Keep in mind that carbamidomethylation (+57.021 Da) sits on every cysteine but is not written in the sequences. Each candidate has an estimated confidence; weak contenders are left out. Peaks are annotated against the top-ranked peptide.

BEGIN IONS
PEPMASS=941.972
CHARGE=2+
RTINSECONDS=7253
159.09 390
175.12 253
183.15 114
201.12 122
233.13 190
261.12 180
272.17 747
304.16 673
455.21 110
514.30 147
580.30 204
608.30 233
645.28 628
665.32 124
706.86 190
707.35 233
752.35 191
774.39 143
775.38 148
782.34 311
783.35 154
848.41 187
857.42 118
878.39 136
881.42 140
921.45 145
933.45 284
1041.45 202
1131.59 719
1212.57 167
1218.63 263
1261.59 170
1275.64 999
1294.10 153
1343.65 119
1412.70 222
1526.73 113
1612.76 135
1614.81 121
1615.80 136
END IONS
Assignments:
175.12 → y1+
272.17 → y2+
514.30 → y4+
774.39 → y6+
921.45 → y7+
1131.59 → y9+
1218.63 → y10+
1275.64 → y11+
1412.70 → y12+
706.86 → y12++
1526.73 → y13+
608.30 → b5+
665.32 → b6+
752.35 → b7+
848.41 → y14-NH3++
580.30 → a5+
933.45 → precursor-NH3++
159.09 → imm. W
Possible identities:
#1 GIWNHGSPLFMEIEPR: confident, 99%
Formula: C86H127N23O23S
Backbone bonds with an ion: 10 of 15
Measured neutral mass: 1881.929 Da
Order not shown by the fragments: G1-W3, P8-L9, M11-E12, I13-E14

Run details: Experimental condition: organism: Bdellovibrio bacteriovorus; material: cells; extract: whole cell extract; method: Q Exactive, HCD, 120 min gradient. Peptides were generated by digestion with trypsin. For these spectra the fragmentation method was HCD.